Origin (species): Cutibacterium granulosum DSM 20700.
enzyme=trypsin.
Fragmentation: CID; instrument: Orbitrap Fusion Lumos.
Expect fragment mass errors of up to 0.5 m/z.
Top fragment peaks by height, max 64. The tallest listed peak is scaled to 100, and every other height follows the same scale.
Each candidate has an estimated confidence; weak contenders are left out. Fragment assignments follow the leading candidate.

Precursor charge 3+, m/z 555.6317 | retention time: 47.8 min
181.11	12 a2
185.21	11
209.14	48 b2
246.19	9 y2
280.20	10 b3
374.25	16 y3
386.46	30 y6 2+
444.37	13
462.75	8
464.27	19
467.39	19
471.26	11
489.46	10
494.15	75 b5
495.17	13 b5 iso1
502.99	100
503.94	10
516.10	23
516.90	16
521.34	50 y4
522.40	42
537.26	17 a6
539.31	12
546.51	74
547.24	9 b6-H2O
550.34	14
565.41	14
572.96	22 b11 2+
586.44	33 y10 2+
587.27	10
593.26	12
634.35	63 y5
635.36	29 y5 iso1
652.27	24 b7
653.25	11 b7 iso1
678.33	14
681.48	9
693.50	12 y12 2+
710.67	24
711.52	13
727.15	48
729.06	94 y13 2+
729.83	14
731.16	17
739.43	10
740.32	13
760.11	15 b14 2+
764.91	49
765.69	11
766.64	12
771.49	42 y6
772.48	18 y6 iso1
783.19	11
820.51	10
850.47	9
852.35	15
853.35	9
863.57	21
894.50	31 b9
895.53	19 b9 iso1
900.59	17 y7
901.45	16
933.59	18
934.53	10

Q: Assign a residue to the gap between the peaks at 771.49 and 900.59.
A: The interval measures 129.10 and matches glutamate (E), residue mass 129.04.

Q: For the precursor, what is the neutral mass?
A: Evaluating 3 × (m/z − 1.00728) gives 1663.873 Da.

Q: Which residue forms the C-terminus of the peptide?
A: Lysine (K)

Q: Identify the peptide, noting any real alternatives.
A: HAAVDASLEHLFQVK
Reliability: 99%
Runners-up: none

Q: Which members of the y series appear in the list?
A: y2, y3, y4, y5, y6, y7, y10, y12 and y13.

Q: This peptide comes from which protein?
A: Pyruvate-flavodoxin oxidoreductase (L860_08700, A0A9X5R0A4), residues 606 to 620; it is shared, with other genes numbering 1.

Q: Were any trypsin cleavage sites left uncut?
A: No, none.